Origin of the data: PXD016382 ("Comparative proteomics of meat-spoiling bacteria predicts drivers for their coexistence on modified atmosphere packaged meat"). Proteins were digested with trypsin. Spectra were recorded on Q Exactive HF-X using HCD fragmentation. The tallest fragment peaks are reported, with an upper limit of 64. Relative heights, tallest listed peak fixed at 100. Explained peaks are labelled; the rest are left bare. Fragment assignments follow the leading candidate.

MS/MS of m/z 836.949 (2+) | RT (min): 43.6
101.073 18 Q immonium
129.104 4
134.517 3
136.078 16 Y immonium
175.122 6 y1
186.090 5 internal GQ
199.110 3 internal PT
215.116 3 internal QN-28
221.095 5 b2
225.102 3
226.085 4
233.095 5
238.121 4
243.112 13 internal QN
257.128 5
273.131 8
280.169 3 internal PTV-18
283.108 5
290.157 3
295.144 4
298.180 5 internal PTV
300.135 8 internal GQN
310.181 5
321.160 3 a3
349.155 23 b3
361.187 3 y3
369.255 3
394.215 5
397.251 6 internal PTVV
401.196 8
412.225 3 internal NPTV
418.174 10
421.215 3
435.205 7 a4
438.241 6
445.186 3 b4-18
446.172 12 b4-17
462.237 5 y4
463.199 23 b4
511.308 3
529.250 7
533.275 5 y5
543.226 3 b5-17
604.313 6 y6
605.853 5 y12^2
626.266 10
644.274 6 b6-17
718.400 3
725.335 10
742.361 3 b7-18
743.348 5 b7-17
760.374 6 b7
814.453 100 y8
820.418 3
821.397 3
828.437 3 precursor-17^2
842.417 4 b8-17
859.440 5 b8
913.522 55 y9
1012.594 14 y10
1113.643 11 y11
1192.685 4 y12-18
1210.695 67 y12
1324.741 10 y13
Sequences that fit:
1. YGQNPTVVPIAATGER 99%
PTMs: none
Stretches of unproven order: Y1-G2, P9-I10, G14-E15